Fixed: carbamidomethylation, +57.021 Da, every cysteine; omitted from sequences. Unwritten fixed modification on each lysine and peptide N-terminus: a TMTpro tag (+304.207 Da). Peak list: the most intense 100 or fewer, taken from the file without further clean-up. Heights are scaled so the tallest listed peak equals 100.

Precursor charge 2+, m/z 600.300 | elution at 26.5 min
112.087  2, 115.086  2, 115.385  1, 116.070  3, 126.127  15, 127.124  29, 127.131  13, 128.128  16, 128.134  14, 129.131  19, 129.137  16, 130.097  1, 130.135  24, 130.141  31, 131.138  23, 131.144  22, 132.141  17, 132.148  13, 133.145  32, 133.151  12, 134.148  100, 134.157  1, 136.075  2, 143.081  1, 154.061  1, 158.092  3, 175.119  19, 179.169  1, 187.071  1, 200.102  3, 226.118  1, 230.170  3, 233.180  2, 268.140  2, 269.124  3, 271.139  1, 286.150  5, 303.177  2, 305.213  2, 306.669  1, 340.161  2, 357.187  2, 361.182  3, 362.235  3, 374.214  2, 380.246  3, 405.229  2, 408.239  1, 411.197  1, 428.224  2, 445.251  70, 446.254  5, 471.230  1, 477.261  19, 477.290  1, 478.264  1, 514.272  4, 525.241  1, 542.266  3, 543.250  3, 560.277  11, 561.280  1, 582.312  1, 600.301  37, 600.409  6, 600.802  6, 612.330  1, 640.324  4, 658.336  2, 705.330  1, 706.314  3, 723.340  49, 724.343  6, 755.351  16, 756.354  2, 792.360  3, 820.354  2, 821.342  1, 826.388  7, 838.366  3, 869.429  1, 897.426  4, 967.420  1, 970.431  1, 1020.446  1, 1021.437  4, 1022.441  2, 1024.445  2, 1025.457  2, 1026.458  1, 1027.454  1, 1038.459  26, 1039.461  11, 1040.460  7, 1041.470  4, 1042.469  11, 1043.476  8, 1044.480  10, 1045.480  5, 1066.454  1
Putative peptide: GN(+0.98)YDAAQR
Reliability: 0.99
Mods: deamidation on N2
Elemental formula: C44[13C]7H79N13[15N]2O18
Calculated monoisotopic mass: 1198.5903 Da
Bonds covered: 7 of 7
Source protein: Serum amyloid A-4 protein (SAA4, P35542)
Residues: 58-65
Interpreted peaks: 175.119: y1+; 303.177: y2+; 374.214: y3+; 445.251: y4+; 560.277: y5+; 723.340: y6+; 838.366: y7+; 362.235: b1+; 477.261: b2+; 640.324: b3+; 755.351: b4+; 826.388: b5+; 897.426: b6+; 158.092: y1-NH3+; 286.150: y2-NH3+; 357.187: y3-NH3+; 428.224: y4-NH3+; 542.266: y5-H2O+; 543.250: y5-NH3+; 705.330: y6-H2O+; 706.314: y6-NH3+; 820.354: y7-H2O+; 821.342: y7-NH3+; 612.330: a3+; 869.429: a6+; 600.301: precursor++; 115.086: int. AA-CO; 143.081: int. AA; 187.071: int. DA; 200.102: int. AQ; 271.139: int. AAQ; 112.087: immonium R-NH3; 136.075: immonium Y; 305.213: intact tag; 126.127: tag reporter; 127.124: tag reporter; 127.131: tag reporter; 128.128: tag reporter; 128.134: tag reporter; 129.131: tag reporter; 129.137: tag reporter; 130.135: tag reporter; 130.141: tag reporter; 131.138: tag reporter; 131.144: tag reporter; 132.141: tag reporter; 132.148: tag reporter; 133.145: tag reporter; 133.151: tag reporter; 134.148: tag reporter; 134.157: tag reporter; 446.254: y4+ 13C; 478.264: b2+ 13C; 561.280: y5+ 13C; 600.802: precursor++ 13C; 724.343: y6+ 13C; 756.354: b4+ 13C

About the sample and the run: The specimen is from Homo sapiens. Digestion enzyme: trypsin. MS/MS on Orbitrap Exploris 480, fragmentation by HCD.